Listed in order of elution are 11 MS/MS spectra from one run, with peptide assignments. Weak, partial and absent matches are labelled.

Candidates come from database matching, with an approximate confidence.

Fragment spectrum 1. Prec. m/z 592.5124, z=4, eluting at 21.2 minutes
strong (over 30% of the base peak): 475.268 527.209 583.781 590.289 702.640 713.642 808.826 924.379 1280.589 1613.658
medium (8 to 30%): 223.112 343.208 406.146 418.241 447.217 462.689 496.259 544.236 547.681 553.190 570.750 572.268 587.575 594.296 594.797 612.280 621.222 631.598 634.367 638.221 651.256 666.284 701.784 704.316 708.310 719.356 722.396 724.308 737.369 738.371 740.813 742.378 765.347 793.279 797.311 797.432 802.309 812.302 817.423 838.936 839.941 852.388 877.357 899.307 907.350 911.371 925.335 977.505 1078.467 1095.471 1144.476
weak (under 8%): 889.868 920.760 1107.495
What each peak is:
y3-H2O: 343.208
y4: 418.241
b9^2+: 462.689
y5: 475.268
b10^2+: 544.236
y6-H2O: 572.268
y6: 590.289
y11^2+: 612.280
b17^3+: 631.598
b6: 666.284
y20^3+: 713.642
y7-H2O: 719.356
y7: 737.369
y8: 852.388
b9-NH3: 907.350
b9: 924.379
y10: 1095.471
b11: 1144.476
y12: 1280.589
b15-NH3: 1613.658
Best match: LDQHGN[+0.9840]GNSYGKDQDFDGGSVR
Confidence: fairly confident
Alternative assignments: LDQ[+0.9840]HGNGNSYGKDQDFDGGSVR (doubtful)
Positional isomers that this scan does not fully resolve.
Mods: deamidation on N6; Chemical formula: C97H143N31O39; Calculated monoisotopic mass: 2366.0159 Da

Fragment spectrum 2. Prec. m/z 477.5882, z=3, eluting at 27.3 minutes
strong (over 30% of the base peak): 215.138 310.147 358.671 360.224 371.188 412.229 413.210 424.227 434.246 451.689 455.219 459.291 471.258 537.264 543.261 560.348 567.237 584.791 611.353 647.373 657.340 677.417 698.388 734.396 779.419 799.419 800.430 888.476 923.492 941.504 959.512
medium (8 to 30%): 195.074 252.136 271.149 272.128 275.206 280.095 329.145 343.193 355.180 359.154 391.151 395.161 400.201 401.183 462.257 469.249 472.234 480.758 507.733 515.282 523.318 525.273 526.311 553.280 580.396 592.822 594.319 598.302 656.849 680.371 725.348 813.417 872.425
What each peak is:
AT[-18.0106]SS internal: 329.145
y3-NH3: 343.193
b3: 359.154
y3: 360.224
b4-NH3: 455.219
y4: 459.291
y10-H2O^2+: 471.258
b4: 472.234
b5-H2O: 525.273
y5: 560.348
y12-NH3^2+: 592.822
y6: 647.373
y13-NH3^2+: 656.849
y7: 734.396
y8-H2O: 799.419
y8-NH3: 800.430
y9: 888.476
y10-H2O: 941.504
y10: 959.512
Best match: TQEIAAT[-18.0106]SSTVNVK
Confidence: leaning
Alternative assignments: TQEIAATS[-18.0106]STVNVK (doubtful)
Positional isomers that this scan does not fully resolve.

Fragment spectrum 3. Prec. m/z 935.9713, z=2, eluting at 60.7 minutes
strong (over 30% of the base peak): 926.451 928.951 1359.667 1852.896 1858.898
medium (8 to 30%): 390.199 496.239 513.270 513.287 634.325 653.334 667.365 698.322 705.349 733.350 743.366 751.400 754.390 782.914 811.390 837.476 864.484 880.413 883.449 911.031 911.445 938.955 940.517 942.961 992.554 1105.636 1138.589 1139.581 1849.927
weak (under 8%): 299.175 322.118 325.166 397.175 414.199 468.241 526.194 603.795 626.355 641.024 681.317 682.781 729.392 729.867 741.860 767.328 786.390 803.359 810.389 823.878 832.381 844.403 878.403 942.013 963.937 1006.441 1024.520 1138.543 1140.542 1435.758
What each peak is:
y3: 390.199
b4-NH3: 397.175
b4: 414.199
b5-NH3: 496.239
b5: 513.270
b7: 733.350
y14^2+: 786.390
y7: 810.389
y8: 911.445
y9: 1024.520
y10: 1138.589
Best match: LAN[+0.9840]NVGYNLTGSYLNEK
Confidence: tentative
Alternative assignments: LANN[+0.9840]VGYNLTGSYLNEK (doubtful)
Positional isomers that this scan does not fully resolve.

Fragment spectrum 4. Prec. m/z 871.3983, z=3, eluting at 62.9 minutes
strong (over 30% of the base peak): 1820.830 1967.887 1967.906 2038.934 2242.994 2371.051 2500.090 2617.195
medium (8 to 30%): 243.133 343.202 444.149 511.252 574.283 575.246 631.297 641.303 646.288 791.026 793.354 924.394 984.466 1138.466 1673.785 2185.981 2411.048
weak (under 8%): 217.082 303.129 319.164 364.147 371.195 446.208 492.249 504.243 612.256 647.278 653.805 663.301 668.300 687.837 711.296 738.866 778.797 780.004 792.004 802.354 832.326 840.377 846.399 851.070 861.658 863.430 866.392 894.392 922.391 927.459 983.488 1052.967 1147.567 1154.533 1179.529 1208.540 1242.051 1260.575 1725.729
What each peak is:
b2: 243.133
y3: 319.164
a4: 343.202
b4: 371.195
y10^2+: 492.249
y5: 504.243
y12^2+: 631.297
y6: 641.303
y13^2+: 687.837
y10: 983.488
Best match: IEGAGMAFETETIDYGTIAHNADGK with an M+1 precursor
Confidence: fairly confident
Alternative assignments: none found
Mods: none; Chemical formula: C112H171N29O41S; Calculated monoisotopic mass: 2610.1908 Da

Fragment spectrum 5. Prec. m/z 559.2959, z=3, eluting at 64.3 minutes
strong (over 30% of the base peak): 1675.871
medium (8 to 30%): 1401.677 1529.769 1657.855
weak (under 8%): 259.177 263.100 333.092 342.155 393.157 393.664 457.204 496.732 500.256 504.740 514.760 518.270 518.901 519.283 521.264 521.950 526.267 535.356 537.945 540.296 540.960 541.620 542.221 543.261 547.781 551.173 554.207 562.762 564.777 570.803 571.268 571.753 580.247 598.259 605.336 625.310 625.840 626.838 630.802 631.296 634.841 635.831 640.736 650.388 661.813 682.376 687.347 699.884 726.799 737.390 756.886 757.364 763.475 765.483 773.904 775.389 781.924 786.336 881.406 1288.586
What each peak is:
b8^2+: 457.204
b9-H2O^2+: 504.740
y4: 535.356
y9-NH3^2+: 570.803
b10^2+: 571.268
y10-NH3^2+: 634.841
y5: 650.388
y11^2+: 699.884
b13-NH3^2+: 756.886
y6: 763.475
b11: 1288.586
b12: 1401.677
b13: 1529.769
p: 1675.871
Best match: GGYLQIDKLDFIKK, carrying a calcium ion in place of two protons (+37.947 Da) at an undetermined site
Confidence: fairly confident
Alternative assignments: none found

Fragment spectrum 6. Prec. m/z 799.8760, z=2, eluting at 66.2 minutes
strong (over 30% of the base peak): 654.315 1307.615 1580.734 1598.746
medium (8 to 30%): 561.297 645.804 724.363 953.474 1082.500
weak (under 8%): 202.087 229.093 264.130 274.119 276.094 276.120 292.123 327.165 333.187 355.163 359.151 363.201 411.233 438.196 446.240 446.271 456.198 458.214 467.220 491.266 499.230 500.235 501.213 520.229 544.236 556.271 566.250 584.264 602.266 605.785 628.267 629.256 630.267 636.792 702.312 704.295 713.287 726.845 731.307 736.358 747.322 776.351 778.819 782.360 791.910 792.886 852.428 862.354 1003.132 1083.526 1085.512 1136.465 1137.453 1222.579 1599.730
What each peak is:
a2: 264.130
b2-H2O: 274.119
y3: 333.187
PQE internal: 355.163
y4: 446.271
b4-H2O: 499.230
y5: 561.297
PQETQ internal: 584.264
y10^2+: 605.785
b5-H2O: 628.267
b5-NH3: 629.256
y11-NH3^2+: 645.804
y11^2+: 654.315
y6: 724.363
y12-H2O^2+: 726.845
b6: 747.322
y7: 852.428
y8: 953.474
y9: 1082.500
b9-NH3: 1136.465
y11: 1307.615
p: 1598.746
Best match: QYPQETQYDLTGR
Confidence: confident
Alternative assignments: none found
Mods: none; Chemical formula: C69H103N19O25; Calculated monoisotopic mass: 1597.7372 Da; Termini: one end was not made by the enzyme

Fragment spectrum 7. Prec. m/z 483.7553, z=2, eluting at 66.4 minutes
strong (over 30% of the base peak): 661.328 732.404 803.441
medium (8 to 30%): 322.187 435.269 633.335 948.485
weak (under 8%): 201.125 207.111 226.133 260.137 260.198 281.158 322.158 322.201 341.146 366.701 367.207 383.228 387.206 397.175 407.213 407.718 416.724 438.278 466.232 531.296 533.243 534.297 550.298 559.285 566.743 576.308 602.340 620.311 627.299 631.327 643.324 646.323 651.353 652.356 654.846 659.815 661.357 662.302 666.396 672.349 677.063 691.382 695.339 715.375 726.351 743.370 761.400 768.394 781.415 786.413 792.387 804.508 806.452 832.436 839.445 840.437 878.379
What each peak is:
a2: 207.111
y2: 322.187
y6^2+: 366.701
y3: 435.269
y4: 550.298
y5: 633.335
y6-NH3: 715.375
y6: 732.404
y7-NH3: 786.413
b7: 792.387
y7: 803.441
Best match: YAVT[-18.0106]DLFR
Confidence: fairly confident
Alternative assignments: none found
Mods: dehydration on T4; Chemical formula: C46H67N11O12; Calculated monoisotopic mass: 965.4971 Da

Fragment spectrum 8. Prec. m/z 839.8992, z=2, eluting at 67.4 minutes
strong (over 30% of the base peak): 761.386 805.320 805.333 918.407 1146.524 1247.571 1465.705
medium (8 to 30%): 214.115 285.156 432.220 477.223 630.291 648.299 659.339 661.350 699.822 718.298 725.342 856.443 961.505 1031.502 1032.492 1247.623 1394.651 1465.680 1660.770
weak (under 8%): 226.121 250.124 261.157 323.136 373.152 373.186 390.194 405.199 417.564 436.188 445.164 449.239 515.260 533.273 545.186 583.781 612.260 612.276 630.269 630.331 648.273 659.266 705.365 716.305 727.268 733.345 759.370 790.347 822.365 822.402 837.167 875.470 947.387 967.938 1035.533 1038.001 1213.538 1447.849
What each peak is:
b2: 214.115
y2: 261.157
b3: 285.156
y3: 390.194
b4: 432.220
y4: 477.223
b5-H2O: 515.260
b5: 533.273
b6-H2O: 630.291
b6: 648.299
y7: 718.298
y14^2+: 733.345
b7: 761.386
y8: 805.333
b8-H2O: 856.443
y9: 918.407
b9: 961.505
y10: 1031.502
y11: 1146.524
y12: 1247.571
y13: 1394.651
y14: 1465.680
Best match: NVAFTDILSDGS[-18.0106]SENK
Confidence: tentative
Alternative assignments: NVAFTDILSD[-18.0106]GSSENK (doubtful); NVAFTDILSDGSS[-18.0106]ENK (doubtful)
Positional isomers that this scan does not fully resolve.

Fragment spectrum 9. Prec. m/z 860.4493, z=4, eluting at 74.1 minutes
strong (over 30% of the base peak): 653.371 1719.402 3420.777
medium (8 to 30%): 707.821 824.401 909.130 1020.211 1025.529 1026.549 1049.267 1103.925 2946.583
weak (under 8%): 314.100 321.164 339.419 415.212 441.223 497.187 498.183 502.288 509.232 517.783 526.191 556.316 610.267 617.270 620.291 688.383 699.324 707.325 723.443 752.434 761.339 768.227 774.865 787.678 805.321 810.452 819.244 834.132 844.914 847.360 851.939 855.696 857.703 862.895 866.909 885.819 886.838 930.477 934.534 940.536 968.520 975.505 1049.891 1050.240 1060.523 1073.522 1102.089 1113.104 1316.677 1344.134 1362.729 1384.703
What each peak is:
y9^2+: 517.783
y5: 556.316
y6: 653.371
y12^2+: 688.383
y13^2+: 752.434
y22^3+: 834.132
y29^3+: 1103.925
b23-NH3^2+: 1316.677
b24-H2O^2+: 1384.703
Best match: EYAQQYGVDKPLLDSLN[+0.9840]KEIVIMHPGPINR
Confidence: doubtful
Alternative assignments: EYAQQ[+0.9840]YGVDKPLLDSLNKEIVIMHPGPINR (doubtful); EYAQ[+0.9840]QYGVDKPLLDSLNKEIVIMHPGPINR (doubtful); EYAQQYGVDKPLLDSLNKEIVIMHPGPINR with an M+1 precursor (doubtful)

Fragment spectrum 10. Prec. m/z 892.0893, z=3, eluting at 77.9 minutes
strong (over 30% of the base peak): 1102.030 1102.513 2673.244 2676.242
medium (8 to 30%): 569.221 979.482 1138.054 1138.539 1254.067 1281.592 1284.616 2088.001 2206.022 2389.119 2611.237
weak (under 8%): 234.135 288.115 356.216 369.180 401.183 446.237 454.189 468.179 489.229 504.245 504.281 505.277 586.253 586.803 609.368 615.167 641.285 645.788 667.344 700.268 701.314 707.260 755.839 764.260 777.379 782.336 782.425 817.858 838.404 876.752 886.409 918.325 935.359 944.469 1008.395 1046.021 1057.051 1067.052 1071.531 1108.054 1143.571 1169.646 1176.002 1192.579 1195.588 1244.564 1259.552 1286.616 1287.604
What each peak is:
y8-H2O^2+: 446.237
b5-NH3: 454.189
FNEL internal: 504.245
y5: 504.281
b6-NH3: 569.221
b6: 586.253
y6: 667.344
b7-NH3: 700.268
p-NH3^3+: 886.409
b9-NH3: 918.325
b9: 935.359
y17^2+: 979.482
y19^2+: 1102.513
y20^2+: 1138.054
y21: 2389.119
Best match: LGDNADMAM[+15.9949]IELVDFNELYN[+0.9840]GGKK
Confidence: tentative
Alternative assignments: LGDNADMAM[+15.9949]IELVDFNELYNGGKK with an M+1 precursor (doubtful)
A deamidated peptide is hard to tell from a heavier isotope of the unmodified one.

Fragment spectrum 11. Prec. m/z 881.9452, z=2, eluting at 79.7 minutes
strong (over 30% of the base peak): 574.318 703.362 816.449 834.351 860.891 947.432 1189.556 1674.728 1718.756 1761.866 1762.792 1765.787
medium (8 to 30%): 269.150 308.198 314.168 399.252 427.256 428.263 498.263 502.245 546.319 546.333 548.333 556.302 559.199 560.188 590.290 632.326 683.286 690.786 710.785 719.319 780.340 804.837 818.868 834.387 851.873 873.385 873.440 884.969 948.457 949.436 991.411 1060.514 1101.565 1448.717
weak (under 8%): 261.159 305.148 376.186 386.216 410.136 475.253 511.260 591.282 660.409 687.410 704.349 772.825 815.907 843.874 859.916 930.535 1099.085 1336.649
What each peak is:
b3: 314.168
b4: 427.256
y5: 475.253
b5: 574.318
y6: 590.290
b6: 703.362
y7: 719.319
b7: 816.449
y8: 834.351
p-NH3^2+: 873.440
y9: 947.432
y10: 1060.514
y11: 1189.556
y12: 1336.649
Best match: ALELFELIDEN[+0.9840]EAAGK
Confidence: fairly confident
Alternative assignments: none found
Mods: deamidation on N11; Chemical formula: C78H123N17O29; Calculated monoisotopic mass: 1761.8673 Da

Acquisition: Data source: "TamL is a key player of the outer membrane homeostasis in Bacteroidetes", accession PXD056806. Species of origin: Flavobacterium johnsoniae. Sample details: medium: CYE medium. The protease here was trypsin. Instrument used: timsTOF Pro.